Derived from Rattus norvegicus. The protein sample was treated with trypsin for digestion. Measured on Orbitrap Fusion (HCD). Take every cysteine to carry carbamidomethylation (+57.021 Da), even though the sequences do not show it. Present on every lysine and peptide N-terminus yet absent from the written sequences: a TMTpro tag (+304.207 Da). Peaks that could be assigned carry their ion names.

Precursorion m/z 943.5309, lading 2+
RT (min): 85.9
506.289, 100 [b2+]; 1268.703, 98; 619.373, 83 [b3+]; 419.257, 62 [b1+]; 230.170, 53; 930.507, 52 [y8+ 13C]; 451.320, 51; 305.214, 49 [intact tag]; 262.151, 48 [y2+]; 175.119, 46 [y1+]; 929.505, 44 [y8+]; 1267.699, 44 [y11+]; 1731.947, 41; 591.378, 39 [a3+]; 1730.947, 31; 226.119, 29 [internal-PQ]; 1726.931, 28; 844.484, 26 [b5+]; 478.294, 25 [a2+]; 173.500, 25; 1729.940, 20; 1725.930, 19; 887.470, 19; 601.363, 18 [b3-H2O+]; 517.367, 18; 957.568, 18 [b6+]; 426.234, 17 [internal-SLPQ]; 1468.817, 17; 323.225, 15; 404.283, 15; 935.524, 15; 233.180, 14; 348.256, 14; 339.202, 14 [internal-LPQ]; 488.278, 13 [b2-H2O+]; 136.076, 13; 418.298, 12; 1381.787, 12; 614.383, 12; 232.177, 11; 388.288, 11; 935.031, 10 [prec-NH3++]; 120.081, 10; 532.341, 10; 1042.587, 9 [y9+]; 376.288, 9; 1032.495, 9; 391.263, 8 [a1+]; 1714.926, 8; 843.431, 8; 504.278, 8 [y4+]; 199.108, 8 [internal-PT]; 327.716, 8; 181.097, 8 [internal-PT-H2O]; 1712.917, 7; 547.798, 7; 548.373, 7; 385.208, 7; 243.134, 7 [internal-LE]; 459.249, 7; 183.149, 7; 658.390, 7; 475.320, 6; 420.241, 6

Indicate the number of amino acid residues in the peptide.
Its length is 14 residues.

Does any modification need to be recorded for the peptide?
Nope.

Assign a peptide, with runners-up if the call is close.
  NSLPQIPTLNLESR, probability 0.90

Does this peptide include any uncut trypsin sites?
Zero.

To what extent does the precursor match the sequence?
m/z calculated: 943.5370. Resulting error: -6.4 ppm.